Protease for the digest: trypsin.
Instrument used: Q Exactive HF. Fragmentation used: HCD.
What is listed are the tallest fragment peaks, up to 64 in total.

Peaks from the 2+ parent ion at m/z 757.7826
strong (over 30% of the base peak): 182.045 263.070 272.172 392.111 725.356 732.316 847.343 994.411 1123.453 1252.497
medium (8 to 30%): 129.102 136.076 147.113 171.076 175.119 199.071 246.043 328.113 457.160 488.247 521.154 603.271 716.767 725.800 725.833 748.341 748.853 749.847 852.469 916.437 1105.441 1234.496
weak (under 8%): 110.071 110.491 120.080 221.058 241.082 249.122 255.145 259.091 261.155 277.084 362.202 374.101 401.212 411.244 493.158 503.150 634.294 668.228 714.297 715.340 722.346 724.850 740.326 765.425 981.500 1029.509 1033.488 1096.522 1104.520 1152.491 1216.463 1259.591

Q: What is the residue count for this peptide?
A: 12 amino acid residues.

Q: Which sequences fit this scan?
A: DM[Oxidation]EEFDEDSEPR (confident)

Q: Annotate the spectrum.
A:
imm. F: 120.08
y1: 175.12
b2-CH4SO: 199.07
internal EE-H2O: 241.08
y2-NH3: 255.15
internal EE: 259.09
b2: 263.07
y2: 272.17
internal M[Oxidation]E: 277.08
b3-CH4SO: 328.11
b3-H2O: 374.10
b3: 392.11
y3: 401.21
y4: 488.25
a4: 493.16
b4: 521.15
y5: 603.27
b5: 668.23
y6: 732.32
y7: 847.34
y8: 994.41
y9-H2O: 1105.44
y9: 1123.45
y10-H2O: 1234.50
y10: 1252.50